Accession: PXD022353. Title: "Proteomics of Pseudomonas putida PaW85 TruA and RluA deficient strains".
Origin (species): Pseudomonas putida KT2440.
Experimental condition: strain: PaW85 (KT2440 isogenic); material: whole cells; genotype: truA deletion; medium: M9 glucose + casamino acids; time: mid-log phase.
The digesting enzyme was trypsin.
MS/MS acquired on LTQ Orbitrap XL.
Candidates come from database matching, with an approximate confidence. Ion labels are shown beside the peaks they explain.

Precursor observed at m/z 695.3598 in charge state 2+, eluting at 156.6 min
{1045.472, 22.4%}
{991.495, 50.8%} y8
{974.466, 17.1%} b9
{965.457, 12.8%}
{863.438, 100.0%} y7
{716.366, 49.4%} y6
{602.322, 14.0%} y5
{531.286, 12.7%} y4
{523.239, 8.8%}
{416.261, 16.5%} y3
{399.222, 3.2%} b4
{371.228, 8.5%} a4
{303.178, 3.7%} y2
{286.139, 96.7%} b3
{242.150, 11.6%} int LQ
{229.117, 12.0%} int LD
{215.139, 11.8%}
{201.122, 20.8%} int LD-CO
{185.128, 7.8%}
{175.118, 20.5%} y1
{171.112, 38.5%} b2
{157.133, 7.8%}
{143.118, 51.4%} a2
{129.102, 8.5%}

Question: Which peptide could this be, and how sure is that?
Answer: GLDLQFNADIQR - 0.99

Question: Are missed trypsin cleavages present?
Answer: Count: 0.

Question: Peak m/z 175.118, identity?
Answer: The signal at m/z 175.118 is annotated y1: the last residue (R), charge 1+.

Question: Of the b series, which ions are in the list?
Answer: b2, b3, b4 and b9.